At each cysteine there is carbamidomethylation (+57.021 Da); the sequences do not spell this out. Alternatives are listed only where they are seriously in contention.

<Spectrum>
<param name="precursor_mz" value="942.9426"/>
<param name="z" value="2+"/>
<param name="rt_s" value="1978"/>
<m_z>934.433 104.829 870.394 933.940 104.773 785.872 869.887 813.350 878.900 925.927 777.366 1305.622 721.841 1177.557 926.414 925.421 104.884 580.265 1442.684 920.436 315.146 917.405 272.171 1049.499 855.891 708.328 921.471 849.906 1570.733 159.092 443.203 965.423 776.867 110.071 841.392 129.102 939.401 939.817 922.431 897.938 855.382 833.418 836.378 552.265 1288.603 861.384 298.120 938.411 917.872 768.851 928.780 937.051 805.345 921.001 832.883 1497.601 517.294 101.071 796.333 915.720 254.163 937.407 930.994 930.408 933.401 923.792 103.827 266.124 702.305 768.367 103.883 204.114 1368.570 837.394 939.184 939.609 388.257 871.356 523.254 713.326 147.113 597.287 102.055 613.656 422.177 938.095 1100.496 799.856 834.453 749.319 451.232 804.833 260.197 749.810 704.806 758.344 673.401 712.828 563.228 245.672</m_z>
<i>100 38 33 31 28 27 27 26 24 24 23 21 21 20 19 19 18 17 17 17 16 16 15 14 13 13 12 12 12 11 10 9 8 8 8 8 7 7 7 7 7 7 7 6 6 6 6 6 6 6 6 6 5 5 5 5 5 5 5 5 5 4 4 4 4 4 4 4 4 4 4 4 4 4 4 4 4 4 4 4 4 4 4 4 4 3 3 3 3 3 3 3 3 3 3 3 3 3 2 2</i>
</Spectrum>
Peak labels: y(1) = 147.113; y(2) = 260.197; y(3) = 388.257; y(4) = 517.294; y(5) = 673.401; y(6) = 833.418; y(8) = 1049.499; y(9) = 1177.557; y(10) = 1305.622; y(11) = 1442.684; y(11)^2 = 721.841; y(12) = 1570.733; y(12)^2 = 785.872; y(13)^2 = 849.906; b(2) = 315.146; b(3) = 443.203; b(4) = 580.265; b(5) = 708.328; b(6) = 836.378; b(7) = 965.423; b(10) = 1368.570; b(11) = 1497.601; b(11)^2 = 749.319; b(12)^2 = 813.350; b(13)^2 = 869.887; y(1)-H2O = 129.102; y(10)-NH3 = 1288.603; y(11)-H2O^2 = 712.828; y(11)-NH3^2 = 713.326; y(12)-H2O^2 = 776.867; y(12)-NH3^2 = 777.366; y(13)-NH3^2 = 841.392; b(2)-NH3 = 298.120; b(4)-NH3 = 563.228; b(12)-NH3^2 = 804.833; b(13)-NH3^2 = 861.384; a(4) = 552.265; precursor-H2O^2 = 933.940; precursor-NH3^2 = 934.433; int QH = 266.124; immonium Q = 101.071; immonium E = 102.055; immonium H = 110.071; immonium W = 159.092; b(13)^2 13C = 870.394
Proposed sequence: WQQHQQESCREQLK
Chance of being right: 99%
Mods: only the fixed ones
Elemental formula: C78H121N27O26S
Theoretical neutral mass: 1883.8697 Da
Explained intensity: 57%
Cleavages seen: 13 of 13
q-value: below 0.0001
Observed mass: 1883.871 Da

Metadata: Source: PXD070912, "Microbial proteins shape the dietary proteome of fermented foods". The sample was digested using trypsin. Measured on Orbitrap Exploris 480 (HCD).